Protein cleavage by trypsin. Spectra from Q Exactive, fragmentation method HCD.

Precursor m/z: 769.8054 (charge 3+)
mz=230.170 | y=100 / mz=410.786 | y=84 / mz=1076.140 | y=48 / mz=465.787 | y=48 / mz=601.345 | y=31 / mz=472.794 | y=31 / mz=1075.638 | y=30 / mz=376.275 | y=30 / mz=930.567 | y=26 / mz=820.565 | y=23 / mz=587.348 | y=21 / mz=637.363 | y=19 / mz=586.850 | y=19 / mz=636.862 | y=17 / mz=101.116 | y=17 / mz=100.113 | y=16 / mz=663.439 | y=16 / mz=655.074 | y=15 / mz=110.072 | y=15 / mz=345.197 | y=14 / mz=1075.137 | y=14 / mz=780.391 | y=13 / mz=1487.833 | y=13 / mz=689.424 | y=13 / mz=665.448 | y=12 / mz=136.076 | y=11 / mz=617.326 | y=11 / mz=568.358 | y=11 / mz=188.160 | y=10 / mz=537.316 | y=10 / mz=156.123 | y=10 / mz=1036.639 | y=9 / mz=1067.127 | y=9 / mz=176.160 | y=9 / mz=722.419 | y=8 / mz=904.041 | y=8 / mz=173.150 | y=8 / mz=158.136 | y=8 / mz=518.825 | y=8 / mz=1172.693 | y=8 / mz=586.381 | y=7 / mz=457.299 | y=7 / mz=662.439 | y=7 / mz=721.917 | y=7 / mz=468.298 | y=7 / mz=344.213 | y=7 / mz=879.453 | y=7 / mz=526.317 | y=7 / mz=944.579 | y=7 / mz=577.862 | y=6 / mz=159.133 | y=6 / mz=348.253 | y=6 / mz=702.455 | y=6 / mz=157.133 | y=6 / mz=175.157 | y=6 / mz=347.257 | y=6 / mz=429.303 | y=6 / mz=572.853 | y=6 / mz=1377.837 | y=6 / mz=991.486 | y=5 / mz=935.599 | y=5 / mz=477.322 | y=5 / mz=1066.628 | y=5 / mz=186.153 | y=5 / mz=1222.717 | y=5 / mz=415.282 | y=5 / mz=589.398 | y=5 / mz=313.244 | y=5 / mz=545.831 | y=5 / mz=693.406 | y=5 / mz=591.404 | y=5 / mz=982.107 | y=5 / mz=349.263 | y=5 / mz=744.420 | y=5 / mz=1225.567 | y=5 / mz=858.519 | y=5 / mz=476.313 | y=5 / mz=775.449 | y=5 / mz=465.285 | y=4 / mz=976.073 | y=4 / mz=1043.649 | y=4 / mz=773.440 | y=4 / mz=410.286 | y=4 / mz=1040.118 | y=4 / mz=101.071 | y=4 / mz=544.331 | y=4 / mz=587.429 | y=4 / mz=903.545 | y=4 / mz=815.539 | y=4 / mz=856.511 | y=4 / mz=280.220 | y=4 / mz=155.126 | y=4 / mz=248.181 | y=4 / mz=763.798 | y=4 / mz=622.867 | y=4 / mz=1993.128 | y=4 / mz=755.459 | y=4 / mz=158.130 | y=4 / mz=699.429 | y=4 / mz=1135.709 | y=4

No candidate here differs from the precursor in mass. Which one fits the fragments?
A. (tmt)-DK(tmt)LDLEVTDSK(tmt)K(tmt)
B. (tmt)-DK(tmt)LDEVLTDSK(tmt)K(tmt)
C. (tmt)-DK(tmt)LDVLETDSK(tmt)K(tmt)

Which one? A, (tmt)-DK(tmt)LDLEVTDSK(tmt)K(tmt).

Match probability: 0.99
Assignments: y1 376.275 | y3 820.565 | y3++ 410.786 | y4 935.599 | y4++ 468.298 | y5 1036.639 | y5++ 518.825 | y6 1135.709 | y6++ 568.358 | y8 1377.837 | y8++ 689.424 | y11++ 982.107 | y11+++ 655.074 | b1 345.197 | b2 702.455 | b3 815.539 | b4 930.567 | b4++ 465.787 | b5 1043.649 | b6 1172.693 | b6++ 586.850 | b9 1487.833 | b9++ 744.420 | prec-H2O+++ 763.798 | cleaved tag 230.170 | b6++ M+1 587.348